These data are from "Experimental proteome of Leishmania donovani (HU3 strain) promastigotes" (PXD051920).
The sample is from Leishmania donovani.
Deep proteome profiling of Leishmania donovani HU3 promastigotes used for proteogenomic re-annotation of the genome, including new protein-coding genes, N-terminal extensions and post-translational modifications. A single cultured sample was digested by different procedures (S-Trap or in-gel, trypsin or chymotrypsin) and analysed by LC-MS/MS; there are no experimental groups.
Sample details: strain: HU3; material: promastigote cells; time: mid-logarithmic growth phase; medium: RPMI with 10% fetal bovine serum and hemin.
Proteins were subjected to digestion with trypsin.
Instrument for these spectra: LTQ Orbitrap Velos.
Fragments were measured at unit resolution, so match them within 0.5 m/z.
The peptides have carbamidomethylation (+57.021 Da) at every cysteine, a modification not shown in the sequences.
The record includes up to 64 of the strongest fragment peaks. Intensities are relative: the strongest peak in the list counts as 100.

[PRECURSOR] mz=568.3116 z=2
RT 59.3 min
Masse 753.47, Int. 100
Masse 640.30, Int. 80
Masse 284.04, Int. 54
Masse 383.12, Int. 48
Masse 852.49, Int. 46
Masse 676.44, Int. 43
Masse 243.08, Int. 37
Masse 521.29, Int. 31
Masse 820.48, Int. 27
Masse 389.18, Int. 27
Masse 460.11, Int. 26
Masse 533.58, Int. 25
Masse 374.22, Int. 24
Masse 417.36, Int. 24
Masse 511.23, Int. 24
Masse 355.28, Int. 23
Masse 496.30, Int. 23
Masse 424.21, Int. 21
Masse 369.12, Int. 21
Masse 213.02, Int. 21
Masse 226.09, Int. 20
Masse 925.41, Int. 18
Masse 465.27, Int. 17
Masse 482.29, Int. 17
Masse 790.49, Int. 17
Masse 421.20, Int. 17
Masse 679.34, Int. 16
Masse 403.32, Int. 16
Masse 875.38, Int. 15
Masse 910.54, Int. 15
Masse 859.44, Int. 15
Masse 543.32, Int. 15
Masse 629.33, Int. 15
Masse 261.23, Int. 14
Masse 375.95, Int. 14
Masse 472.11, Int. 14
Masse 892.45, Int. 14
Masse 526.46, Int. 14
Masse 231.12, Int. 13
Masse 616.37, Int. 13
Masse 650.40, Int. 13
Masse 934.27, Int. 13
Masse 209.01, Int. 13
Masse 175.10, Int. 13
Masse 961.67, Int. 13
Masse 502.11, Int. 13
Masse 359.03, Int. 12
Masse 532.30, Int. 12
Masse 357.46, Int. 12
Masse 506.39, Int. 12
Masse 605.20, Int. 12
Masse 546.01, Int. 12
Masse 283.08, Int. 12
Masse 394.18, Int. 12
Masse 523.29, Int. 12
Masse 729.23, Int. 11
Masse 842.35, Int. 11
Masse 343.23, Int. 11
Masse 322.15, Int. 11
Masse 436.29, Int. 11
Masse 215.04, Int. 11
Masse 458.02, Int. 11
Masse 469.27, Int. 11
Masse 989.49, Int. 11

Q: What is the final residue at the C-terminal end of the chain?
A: K = lysine.

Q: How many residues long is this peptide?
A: It has 10 residues.

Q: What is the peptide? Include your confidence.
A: DPAVIEHLNK
Reliability: secure, 99%

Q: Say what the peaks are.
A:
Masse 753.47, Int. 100 y6
Masse 640.30, Int. 80 y5
Masse 284.04, Int. 54 b3
Masse 383.12, Int. 48 b4
Masse 852.49, Int. 46 y7
Masse 676.44, Int. 43 unknown
Masse 243.08, Int. 37 y2-H2O
Masse 521.29, Int. 31 unknown
Masse 820.48, Int. 27 unknown
Masse 389.18, Int. 27 unknown
Masse 460.11, Int. 26 unknown
Masse 533.58, Int. 25 unknown
Masse 374.22, Int. 24 y3
Masse 417.36, Int. 24 unknown
Masse 511.23, Int. 24 y4
Masse 355.28, Int. 23 unknown
Masse 496.30, Int. 23 b5
Masse 424.21, Int. 21 unknown
Masse 369.12, Int. 21 unknown
Masse 213.02, Int. 21 b2
Masse 226.09, Int. 20 unknown
Masse 925.41, Int. 18 unknown
Masse 465.27, Int. 17 unknown
Masse 482.29, Int. 17 unknown
Masse 790.49, Int. 17 unknown
Masse 421.20, Int. 17 unknown
Masse 679.34, Int. 16 unknown
Masse 403.32, Int. 16 unknown
Masse 875.38, Int. 15 b8
Masse 910.54, Int. 15 unknown
Masse 859.44, Int. 15 unknown
Masse 543.32, Int. 15 unknown
Masse 629.33, Int. 15 unknown
Masse 261.23, Int. 14 y2
Masse 375.95, Int. 14 unknown
Masse 472.11, Int. 14 unknown
Masse 892.45, Int. 14 unknown
Masse 526.46, Int. 14 unknown
Masse 231.12, Int. 13 unknown
Masse 616.37, Int. 13 unknown
Masse 650.40, Int. 13 unknown
Masse 934.27, Int. 13 unknown
Masse 209.01, Int. 13 unknown
Masse 175.10, Int. 13 unknown
Masse 961.67, Int. 13 unknown
Masse 502.11, Int. 13 unknown
Masse 359.03, Int. 12 unknown
Masse 532.30, Int. 12 unknown
Masse 357.46, Int. 12 unknown
Masse 506.39, Int. 12 unknown
Masse 605.20, Int. 12 unknown
Masse 546.01, Int. 12 unknown
Masse 283.08, Int. 12 unknown
Masse 394.18, Int. 12 unknown
Masse 523.29, Int. 12 unknown
Masse 729.23, Int. 11 unknown
Masse 842.35, Int. 11 unknown
Masse 343.23, Int. 11 unknown
Masse 322.15, Int. 11 unknown
Masse 436.29, Int. 11 unknown
Masse 215.04, Int. 11 unknown
Masse 458.02, Int. 11 unknown
Masse 469.27, Int. 11 unknown
Masse 989.49, Int. 11 b9

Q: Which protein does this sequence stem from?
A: Prolyl endopeptidase (CGC21_36940, A0A3Q8IGZ3), residues 58 to 67 (not unique: other genes encoding it, 2).

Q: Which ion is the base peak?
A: m/z 753.47 is labelled y6, which refers to the last 6 residues (IEHLNK), charge 1+.